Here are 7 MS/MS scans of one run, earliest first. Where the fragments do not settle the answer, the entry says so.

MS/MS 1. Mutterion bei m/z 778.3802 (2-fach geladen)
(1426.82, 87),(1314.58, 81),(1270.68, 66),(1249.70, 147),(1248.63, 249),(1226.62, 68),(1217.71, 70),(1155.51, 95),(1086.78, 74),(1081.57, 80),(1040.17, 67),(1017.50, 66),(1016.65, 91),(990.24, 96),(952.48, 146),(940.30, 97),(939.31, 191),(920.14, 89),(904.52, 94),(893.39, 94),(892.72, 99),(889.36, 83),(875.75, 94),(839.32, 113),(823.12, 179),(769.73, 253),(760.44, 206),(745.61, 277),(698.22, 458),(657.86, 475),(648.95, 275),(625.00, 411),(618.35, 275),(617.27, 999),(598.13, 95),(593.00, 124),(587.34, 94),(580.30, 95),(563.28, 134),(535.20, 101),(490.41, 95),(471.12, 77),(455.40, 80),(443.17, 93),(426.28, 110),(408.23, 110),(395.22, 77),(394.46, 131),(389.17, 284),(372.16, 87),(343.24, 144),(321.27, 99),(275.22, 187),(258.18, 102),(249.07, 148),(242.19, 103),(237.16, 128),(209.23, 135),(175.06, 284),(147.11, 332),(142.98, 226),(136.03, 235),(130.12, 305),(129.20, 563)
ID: AAVPSIQHC[Dioxidation]LDNGAK
Match probability: 85%
Alternative assignments: none of these (confidence 15%)
Mods: dioxidation on C9
Molecular formula: C64H106N20O23S
Precursor mass error: -0.1 ppm
Precursor neutral mass: 1554.746 Da
Stretches of unproven order: I6-Q7, H8-C9, L10-D11, G13-A14
Peak annotations:
(1426.82, 87) none,(1314.58, 81) y12,(1270.68, 66) none,(1249.70, 147) none,(1248.63, 249) none,(1226.62, 68) none,(1217.71, 70) y11,(1155.51, 95) none,(1086.78, 74) none,(1081.57, 80) none,(1040.17, 67) none,(1017.50, 66) none,(1016.65, 91) none,(990.24, 96) none,(952.48, 146) none,(940.30, 97) b9 13C,(939.31, 191) b9,(920.14, 89) none,(904.52, 94) none,(893.39, 94) none,(892.72, 99) none,(889.36, 83) y8,(875.75, 94) none,(839.32, 113) none,(823.12, 179) none,(769.73, 253) none,(760.44, 206) none,(745.61, 277) none,(698.22, 458) y13-H2O++,(657.86, 475) y12++,(648.95, 275) y12-H2O++,(625.00, 411) none,(618.35, 275) y6 13C,(617.27, 999) y6,(598.13, 95) none,(593.00, 124) none,(587.34, 94) none,(580.30, 95) none,(563.28, 134) none,(535.20, 101) none,(490.41, 95) none,(471.12, 77) none,(455.40, 80) none,(443.17, 93) none,(426.28, 110) b5,(408.23, 110) b5-H2O,(395.22, 77) none,(394.46, 131) none,(389.17, 284) y4,(372.16, 87) y4-NH3,(343.24, 144) none,(321.27, 99) b4-H2O,(275.22, 187) y3,(258.18, 102) y3-NH3,(249.07, 148) none,(242.19, 103) b3,(237.16, 128) none,(209.23, 135) none,(175.06, 284) none,(147.11, 332) y1,(142.98, 226) b2,(136.03, 235) none,(130.12, 305) none,(129.20, 563) y1-H2O or y3-H2O++

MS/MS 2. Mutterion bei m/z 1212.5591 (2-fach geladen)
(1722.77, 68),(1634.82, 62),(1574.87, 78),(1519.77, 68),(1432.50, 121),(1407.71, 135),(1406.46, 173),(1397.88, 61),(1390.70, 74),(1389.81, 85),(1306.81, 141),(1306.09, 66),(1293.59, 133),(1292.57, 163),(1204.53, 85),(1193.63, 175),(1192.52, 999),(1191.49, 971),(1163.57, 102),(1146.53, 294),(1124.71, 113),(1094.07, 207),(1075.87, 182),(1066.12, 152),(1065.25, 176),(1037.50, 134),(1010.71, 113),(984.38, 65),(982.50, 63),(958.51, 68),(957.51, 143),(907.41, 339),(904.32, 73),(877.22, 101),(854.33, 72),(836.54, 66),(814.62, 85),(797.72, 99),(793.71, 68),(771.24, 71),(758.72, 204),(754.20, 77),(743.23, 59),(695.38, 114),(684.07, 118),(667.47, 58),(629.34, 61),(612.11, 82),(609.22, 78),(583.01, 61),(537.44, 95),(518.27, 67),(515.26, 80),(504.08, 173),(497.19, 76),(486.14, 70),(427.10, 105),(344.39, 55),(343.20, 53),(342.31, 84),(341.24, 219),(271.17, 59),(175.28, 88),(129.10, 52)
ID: SSTPNSQSDLNTPGPSGTSASQFR isolated at M+1
Match probability: 90%
Mods: none
Molecular formula: C98H155N31O41
Precursor neutral mass: 2423.104 Da (M+1 peak)
Stretches of unproven order: S1-S8, P13-G14, P15-T18, S19-A20, S21-R24
Peak annotations:
(1722.77, 68) none,(1634.82, 62) y16,(1574.87, 78) none,(1519.77, 68) y15,(1432.50, 121) none,(1407.71, 135) none,(1406.46, 173) y14,(1397.88, 61) none,(1390.70, 74) none,(1389.81, 85) none,(1306.81, 141) none,(1306.09, 66) none,(1293.59, 133) y13 13C,(1292.57, 163) y13,(1204.53, 85) a12,(1193.63, 175) none,(1192.52, 999) none,(1191.49, 971) y12,(1163.57, 102) none,(1146.53, 294) none,(1124.71, 113) none,(1094.07, 207) none,(1075.87, 182) none,(1066.12, 152) none,(1065.25, 176) none,(1037.50, 134) y10,(1010.71, 113) none,(984.38, 65) none,(982.50, 63) none,(958.51, 68) none,(957.51, 143) none,(907.41, 339) none,(904.32, 73) b9,(877.22, 101) none,(854.33, 72) none,(836.54, 66) none,(814.62, 85) none,(797.72, 99) none,(793.71, 68) none,(771.24, 71) b8-H2O,(758.72, 204) none,(754.20, 77) none,(743.23, 59) none,(695.38, 114) y6,(684.07, 118) b7-H2O,(667.47, 58) none,(629.34, 61) none,(612.11, 82) none,(609.22, 78) none,(583.01, 61) none,(537.44, 95) y4,(518.27, 67) none,(515.26, 80) none,(504.08, 173) none,(497.19, 76) none,(486.14, 70) none,(427.10, 105) none,(344.39, 55) none,(343.20, 53) none,(342.31, 84) none,(341.24, 219) none,(271.17, 59) none,(175.28, 88) y1 or b2,(129.10, 52) none

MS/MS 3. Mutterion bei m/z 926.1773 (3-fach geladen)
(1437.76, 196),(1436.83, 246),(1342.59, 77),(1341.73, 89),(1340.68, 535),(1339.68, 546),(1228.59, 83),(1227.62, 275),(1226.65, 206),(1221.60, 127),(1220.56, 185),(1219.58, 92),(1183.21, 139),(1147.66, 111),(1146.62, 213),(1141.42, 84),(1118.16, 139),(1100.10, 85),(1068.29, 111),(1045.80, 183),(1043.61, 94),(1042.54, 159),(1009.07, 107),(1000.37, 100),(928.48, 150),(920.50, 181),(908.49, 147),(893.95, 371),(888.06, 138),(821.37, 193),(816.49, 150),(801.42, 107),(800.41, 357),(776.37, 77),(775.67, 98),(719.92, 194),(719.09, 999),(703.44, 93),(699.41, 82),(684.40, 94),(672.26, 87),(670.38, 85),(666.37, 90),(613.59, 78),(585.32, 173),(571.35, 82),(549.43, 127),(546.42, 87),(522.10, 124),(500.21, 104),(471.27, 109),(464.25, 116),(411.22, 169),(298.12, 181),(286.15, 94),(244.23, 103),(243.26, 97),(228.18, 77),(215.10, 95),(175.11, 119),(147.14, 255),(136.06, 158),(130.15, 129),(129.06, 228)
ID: LVRDWEQVAELPPSINKPSTQLVR isolated at M+1
Match probability: 95%
Mods: none
Molecular formula: C124H203N35O37
Precursor neutral mass: 2775.510 Da (M+1 peak)
Stretches of unproven order: L1-D4, W5-Q7, V8-A9, P12-I15, S19-V23
Peak annotations:
(1437.76, 196) y13 13C,(1436.83, 246) y13,(1342.59, 77) none,(1341.73, 89) none,(1340.68, 535) none,(1339.68, 546) b11 or y12,(1228.59, 83) none,(1227.62, 275) none,(1226.65, 206) b10,(1221.60, 127) none,(1220.56, 185) none,(1219.58, 92) none,(1183.21, 139) none,(1147.66, 111) none,(1146.62, 213) y20++,(1141.42, 84) none,(1118.16, 139) none,(1100.10, 85) none,(1068.29, 111) none,(1045.80, 183) none,(1043.61, 94) y9 13C,(1042.54, 159) y9,(1009.07, 107) none,(1000.37, 100) none,(928.48, 150) y8,(920.50, 181) none,(908.49, 147) none,(893.95, 371) none,(888.06, 138) none,(821.37, 193) none,(816.49, 150) none,(801.42, 107) y7 13C,(800.41, 357) y7,(776.37, 77) none,(775.67, 98) y14++,(719.92, 194) none,(719.09, 999) y13++ or b12++,(703.44, 93) y6,(699.41, 82) none,(684.40, 94) none,(672.26, 87) none,(670.38, 85) b5 or y12++,(666.37, 90) none,(613.59, 78) b10++,(585.32, 173) none,(571.35, 82) none,(549.43, 127) b9++,(546.42, 87) none,(522.10, 124) none,(500.21, 104) none,(471.27, 109) none,(464.25, 116) b7++,(411.22, 169) none,(298.12, 181) none,(286.15, 94) none,(244.23, 103) none,(243.26, 97) none,(228.18, 77) none,(215.10, 95) none,(175.11, 119) y1,(147.14, 255) none,(136.06, 158) none,(130.15, 129) none,(129.06, 228) none

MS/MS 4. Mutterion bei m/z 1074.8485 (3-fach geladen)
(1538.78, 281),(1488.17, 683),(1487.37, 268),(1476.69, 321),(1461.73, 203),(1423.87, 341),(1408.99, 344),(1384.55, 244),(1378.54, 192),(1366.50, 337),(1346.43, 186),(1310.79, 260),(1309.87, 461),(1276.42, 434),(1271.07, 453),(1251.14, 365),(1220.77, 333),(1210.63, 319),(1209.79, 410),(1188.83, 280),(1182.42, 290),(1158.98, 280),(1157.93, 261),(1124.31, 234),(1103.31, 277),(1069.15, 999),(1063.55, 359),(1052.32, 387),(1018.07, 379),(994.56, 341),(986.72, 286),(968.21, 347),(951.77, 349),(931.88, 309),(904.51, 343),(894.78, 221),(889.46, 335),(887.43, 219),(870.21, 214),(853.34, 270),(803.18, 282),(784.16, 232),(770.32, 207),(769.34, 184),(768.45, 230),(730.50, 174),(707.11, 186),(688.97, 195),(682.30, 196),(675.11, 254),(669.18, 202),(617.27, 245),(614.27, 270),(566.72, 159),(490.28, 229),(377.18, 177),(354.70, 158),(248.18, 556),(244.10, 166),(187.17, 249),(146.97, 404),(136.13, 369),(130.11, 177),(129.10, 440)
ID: VGNRYQADITDLLEEGAEDGRDQAN[Deamidated]LETK isolated at M+1
Match probability: 35%
Alternative assignments: VGNRYQADITDLLEEGAEDGRDQANLETK isolated at M+2 (confidence 25%); VGNRYQADITDLLEEGAEDGRDQ[Deamidated]ANLETK isolated at M+1 (confidence 25%)
Precursor neutral mass: 3221.524 Da (M+1 peak)
Peak annotations under the best match:
(1538.78, 281) none,(1488.17, 683) b27++,(1487.37, 268) none,(1476.69, 321) y26++,(1461.73, 203) none,(1423.87, 341) none,(1408.99, 344) none,(1384.55, 244) none,(1378.54, 192) none,(1366.50, 337) b25++,(1346.43, 186) none,(1310.79, 260) none,(1309.87, 461) none,(1276.42, 434) none,(1271.07, 453) none,(1251.14, 365) none,(1220.77, 333) none,(1210.63, 319) none,(1209.79, 410) b22++,(1188.83, 280) none,(1182.42, 290) none,(1158.98, 280) none,(1157.93, 261) none,(1124.31, 234) none,(1103.31, 277) y20++,(1069.15, 999) none,(1063.55, 359) none,(1052.32, 387) y19++,(1018.07, 379) none,(994.56, 341) none,(986.72, 286) none,(968.21, 347) none,(951.77, 349) none,(931.88, 309) none,(904.51, 343) b8,(894.78, 221) none,(889.46, 335) none,(887.43, 219) b8-NH3,(870.21, 214) none,(853.34, 270) none,(803.18, 282) none,(784.16, 232) none,(770.32, 207) none,(769.34, 184) none,(768.45, 230) b21+++,(730.50, 174) b13++,(707.11, 186) none,(688.97, 195) y12++,(682.30, 196) none,(675.11, 254) none,(669.18, 202) none,(617.27, 245) b11++,(614.27, 270) none,(566.72, 159) y10++,(490.28, 229) y4,(377.18, 177) y3,(354.70, 158) none,(248.18, 556) y2,(244.10, 166) none,(187.17, 249) none,(146.97, 404) y1,(136.13, 369) imm Y,(130.11, 177) none,(129.10, 440) a2 or y1-H2O

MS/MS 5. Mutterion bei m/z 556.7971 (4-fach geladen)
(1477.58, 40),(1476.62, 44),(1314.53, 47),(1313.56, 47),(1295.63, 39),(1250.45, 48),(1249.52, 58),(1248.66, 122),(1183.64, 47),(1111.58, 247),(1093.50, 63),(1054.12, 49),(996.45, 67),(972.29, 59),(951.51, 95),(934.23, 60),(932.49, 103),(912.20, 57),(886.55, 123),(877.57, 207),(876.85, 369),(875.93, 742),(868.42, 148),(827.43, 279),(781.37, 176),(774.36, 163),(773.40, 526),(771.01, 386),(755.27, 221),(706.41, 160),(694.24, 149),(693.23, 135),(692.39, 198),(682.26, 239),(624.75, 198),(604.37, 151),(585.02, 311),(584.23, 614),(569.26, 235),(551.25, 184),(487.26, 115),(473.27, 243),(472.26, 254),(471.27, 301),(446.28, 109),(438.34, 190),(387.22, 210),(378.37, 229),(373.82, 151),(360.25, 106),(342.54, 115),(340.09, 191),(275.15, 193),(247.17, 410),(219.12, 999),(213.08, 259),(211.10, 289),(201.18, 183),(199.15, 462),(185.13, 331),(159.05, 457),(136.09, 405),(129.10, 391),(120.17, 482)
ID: FVILPIEYHDIWQMYKK isolated at M+1
Match probability: 98%
Mods: none
Molecular formula: C109H159N23O25S
Precursor neutral mass: 2223.159 Da (M+1 peak)
Stretches of unproven order: F1-V2, I11-Q13
Peak annotations:
(1477.58, 40) none,(1476.62, 44) none,(1314.53, 47) none,(1313.56, 47) none,(1295.63, 39) none,(1250.45, 48) none,(1249.52, 58) y9 13C,(1248.66, 122) y9,(1183.64, 47) none,(1111.58, 247) y8,(1093.50, 63) y8-H2O,(1054.12, 49) none,(996.45, 67) y7,(972.29, 59) none,(951.51, 95) none,(934.23, 60) none,(932.49, 103) y14++,(912.20, 57) none,(886.55, 123) none,(877.57, 207) none,(876.85, 369) none,(875.93, 742) y13++,(868.42, 148) none,(827.43, 279) y12++,(781.37, 176) none,(774.36, 163) none,(773.40, 526) none,(771.01, 386) y11++,(755.27, 221) none,(706.41, 160) y10++,(694.24, 149) none,(693.23, 135) none,(692.39, 198) none,(682.26, 239) none,(624.75, 198) y9++,(604.37, 151) none,(585.02, 311) none,(584.23, 614) none,(569.26, 235) y4,(551.25, 184) y4-H2O,(487.26, 115) none,(473.27, 243) none,(472.26, 254) none,(471.27, 301) y10+++,(446.28, 109) none,(438.34, 190) y3,(387.22, 210) none,(378.37, 229) none,(373.82, 151) none,(360.25, 106) b3,(342.54, 115) none,(340.09, 191) none,(275.15, 193) y2,(247.17, 410) b2,(219.12, 999) a2,(213.08, 259) none,(211.10, 289) none,(201.18, 183) none,(199.15, 462) none,(185.13, 331) none,(159.05, 457) imm W,(136.09, 405) imm Y,(129.10, 391) y1-H2O,(120.17, 482) imm F

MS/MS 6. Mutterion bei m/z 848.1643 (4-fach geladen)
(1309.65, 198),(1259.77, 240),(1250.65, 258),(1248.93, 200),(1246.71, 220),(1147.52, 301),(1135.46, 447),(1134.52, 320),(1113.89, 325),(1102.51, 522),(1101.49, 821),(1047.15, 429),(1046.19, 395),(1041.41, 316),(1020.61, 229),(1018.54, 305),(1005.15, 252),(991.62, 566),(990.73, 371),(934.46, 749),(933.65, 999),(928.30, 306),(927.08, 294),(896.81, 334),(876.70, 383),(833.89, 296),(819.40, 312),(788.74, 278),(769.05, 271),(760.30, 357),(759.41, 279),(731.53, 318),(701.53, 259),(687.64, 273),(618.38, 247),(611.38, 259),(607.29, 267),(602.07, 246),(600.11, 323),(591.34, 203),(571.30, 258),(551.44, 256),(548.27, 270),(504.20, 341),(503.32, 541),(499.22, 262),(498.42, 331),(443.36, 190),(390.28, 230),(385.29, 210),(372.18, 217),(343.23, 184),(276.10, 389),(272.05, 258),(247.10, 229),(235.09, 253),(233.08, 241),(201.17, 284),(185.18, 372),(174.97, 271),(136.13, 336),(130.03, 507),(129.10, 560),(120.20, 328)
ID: IKQNFQLFDFQLNSEEMETLNGVDKNMR isolated at M+1
Match probability: 80%
Alternative assignments: IKQNFQLFDFQLN[Deamidated]SEEMETLNGVDKNMR (confidence 5%); none of these (confidence 15%)
Precursor neutral mass: 3388.628 Da (M+1 peak)
Peak annotations under the best match:
(1309.65, 198) none,(1259.77, 240) none,(1250.65, 258) none,(1248.93, 200) none,(1246.71, 220) none,(1147.52, 301) y10,(1135.46, 447) none,(1134.52, 320) b9,(1113.89, 325) none,(1102.51, 522) none,(1101.49, 821) none,(1047.15, 429) none,(1046.19, 395) none,(1041.41, 316) none,(1020.61, 229) none,(1018.54, 305) none,(1005.15, 252) none,(991.62, 566) b16++,(990.73, 371) y17++ or b25+++,(934.46, 749) none,(933.65, 999) y16++ or y8,(928.30, 306) none,(927.08, 294) b15++,(896.81, 334) none,(876.70, 383) y15++,(833.89, 296) none,(819.40, 312) y7,(788.74, 278) none,(769.05, 271) y13++,(760.30, 357) none,(759.41, 279) b6,(731.53, 318) none,(701.53, 259) none,(687.64, 273) none,(618.38, 247) none,(611.38, 259) none,(607.29, 267) none,(602.07, 246) none,(600.11, 323) none,(591.34, 203) none,(571.30, 258) none,(551.44, 256) none,(548.27, 270) y4,(504.20, 341) none,(503.32, 541) none,(499.22, 262) none,(498.42, 331) none,(443.36, 190) none,(390.28, 230) none,(385.29, 210) none,(372.18, 217) none,(343.23, 184) none,(276.10, 389) none,(272.05, 258) none,(247.10, 229) none,(235.09, 253) none,(233.08, 241) none,(201.17, 284) none,(185.18, 372) none,(174.97, 271) y1,(136.13, 336) none,(130.03, 507) none,(129.10, 560) none,(120.20, 328) imm F

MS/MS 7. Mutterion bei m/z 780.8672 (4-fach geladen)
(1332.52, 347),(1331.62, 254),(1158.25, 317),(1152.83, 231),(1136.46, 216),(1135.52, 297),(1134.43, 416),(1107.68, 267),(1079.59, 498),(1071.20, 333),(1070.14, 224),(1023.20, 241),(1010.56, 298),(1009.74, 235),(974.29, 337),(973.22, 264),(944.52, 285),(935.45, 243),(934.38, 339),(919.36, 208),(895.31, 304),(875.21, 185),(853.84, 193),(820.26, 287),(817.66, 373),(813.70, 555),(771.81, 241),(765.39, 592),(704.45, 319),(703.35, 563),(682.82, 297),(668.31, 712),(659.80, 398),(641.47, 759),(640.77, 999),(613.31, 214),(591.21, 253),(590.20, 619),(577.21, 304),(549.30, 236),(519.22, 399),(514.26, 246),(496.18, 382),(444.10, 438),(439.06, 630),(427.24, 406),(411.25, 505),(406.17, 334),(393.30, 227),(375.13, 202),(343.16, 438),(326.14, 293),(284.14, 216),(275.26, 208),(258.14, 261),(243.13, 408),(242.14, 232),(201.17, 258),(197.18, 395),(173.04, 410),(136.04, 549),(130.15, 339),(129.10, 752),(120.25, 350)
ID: IKLEEEDEDDDYGSEKGCTFLLALMQK isolated at M+1
Match probability: 99%
Mods: none
Molecular formula: C134H211N31O50S2
Precursor neutral mass: 3119.440 Da (M+1 peak)
Stretches of unproven order: I1-K2, L3-E5, E6-D9, G13-S14, E15-F20, Q26-K27
Peak annotations:
(1332.52, 347) none,(1331.62, 254) b11,(1158.25, 317) none,(1152.83, 231) b20++,(1136.46, 216) none,(1135.52, 297) none,(1134.43, 416) none,(1107.68, 267) none,(1079.59, 498) none,(1071.20, 333) none,(1070.14, 224) b19-H2O++,(1023.20, 241) none,(1010.56, 298) none,(1009.74, 235) y18++,(974.29, 337) none,(973.22, 264) none,(944.52, 285) none,(935.45, 243) none,(934.38, 339) none,(919.36, 208) none,(895.31, 304) y16++,(875.21, 185) b15-H2O++,(853.84, 193) none,(820.26, 287) b14++,(817.66, 373) none,(813.70, 555) y15++,(771.81, 241) none,(765.39, 592) none,(704.45, 319) y6 13C,(703.35, 563) y6,(682.82, 297) none,(668.31, 712) none,(659.80, 398) none,(641.47, 759) none,(640.77, 999) none,(613.31, 214) b5,(591.21, 253) y5 13C,(590.20, 619) y5,(577.21, 304) none,(549.30, 236) none,(519.22, 399) y4,(514.26, 246) none,(496.18, 382) none,(444.10, 438) none,(439.06, 630) none,(427.24, 406) none,(411.25, 505) none,(406.17, 334) y3,(393.30, 227) none,(375.13, 202) none,(343.16, 438) none,(326.14, 293) none,(284.14, 216) none,(275.26, 208) y2,(258.14, 261) y2-NH3,(243.13, 408) none,(242.14, 232) b2,(201.17, 258) none,(197.18, 395) none,(173.04, 410) none,(136.04, 549) imm Y,(130.15, 339) none,(129.10, 752) y1-H2O,(120.25, 350) imm F

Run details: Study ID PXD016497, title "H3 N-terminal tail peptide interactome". The analysed material came from Xenopus laevis. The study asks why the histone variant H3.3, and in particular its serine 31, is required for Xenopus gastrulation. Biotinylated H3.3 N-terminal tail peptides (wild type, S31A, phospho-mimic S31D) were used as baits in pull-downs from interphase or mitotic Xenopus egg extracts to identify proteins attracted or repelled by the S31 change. Conditions of this sample: material: egg extract; extract: biotinylated H3.3 N-terminal tail peptide pull-down, streptavidin beads. Protein cleavage by trypsin. For these measurements the instrument was Orbitrap Fusion and fragmentation was done by HCD. Fragments were measured at unit resolution, so match them within 0.5 m/z.